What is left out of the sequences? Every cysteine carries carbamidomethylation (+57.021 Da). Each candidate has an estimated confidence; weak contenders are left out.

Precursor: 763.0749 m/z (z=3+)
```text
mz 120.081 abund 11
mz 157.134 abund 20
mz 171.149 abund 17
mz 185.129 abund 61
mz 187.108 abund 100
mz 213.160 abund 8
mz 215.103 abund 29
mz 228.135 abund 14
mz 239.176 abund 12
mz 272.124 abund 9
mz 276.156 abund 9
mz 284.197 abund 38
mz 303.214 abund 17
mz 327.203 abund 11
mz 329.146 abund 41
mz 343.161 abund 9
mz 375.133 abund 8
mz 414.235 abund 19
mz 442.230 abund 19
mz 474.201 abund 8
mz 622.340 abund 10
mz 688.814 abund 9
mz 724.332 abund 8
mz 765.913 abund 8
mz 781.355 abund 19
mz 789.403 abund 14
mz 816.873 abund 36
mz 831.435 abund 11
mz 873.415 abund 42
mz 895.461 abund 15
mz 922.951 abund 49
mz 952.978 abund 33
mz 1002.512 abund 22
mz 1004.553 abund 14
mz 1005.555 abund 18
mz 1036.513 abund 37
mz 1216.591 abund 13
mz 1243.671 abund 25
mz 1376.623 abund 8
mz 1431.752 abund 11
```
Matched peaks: y2 276.156; y11 1243.671; y11^2 622.340; y13 1431.752; y14^2 765.913; y15^2 831.435; y17^2 895.461; y18^2 952.978; y19^2 1002.512; b2 185.129; b3 284.197; a2 157.134; internal VN(+0.98)G 272.124; internal VN(+0.98)GA 343.161; internal N(+0.98)GAM 375.133
Leading candidate: LAVVN(+0.98)GAMVSTPHYSSGLLIEK [fairly high]
Mods: deamidation on N5 | Chemical formula: C102H167N25O32S | Calculated mass: 2286.1930 Da | Intensity explained: 34% | Cleavages seen: 9 of 21 | From protein: Mucin-2 (Muc2, Q80Z19) | Precursor neutral mass: 2286.203 Da | Residues whose order the peaks leave open: L1-A2, G6-A7, S10-T11, P12-I20, E21-K22

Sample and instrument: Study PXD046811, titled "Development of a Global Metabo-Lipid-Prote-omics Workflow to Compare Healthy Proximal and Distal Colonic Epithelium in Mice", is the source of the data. Sample origin: Mus musculus. The sample: genotype: wild type; health: healthy. Proteins were subjected to digestion with trypsin. Precursors were fragmented using HCD; instrument: Q Exactive HF-X.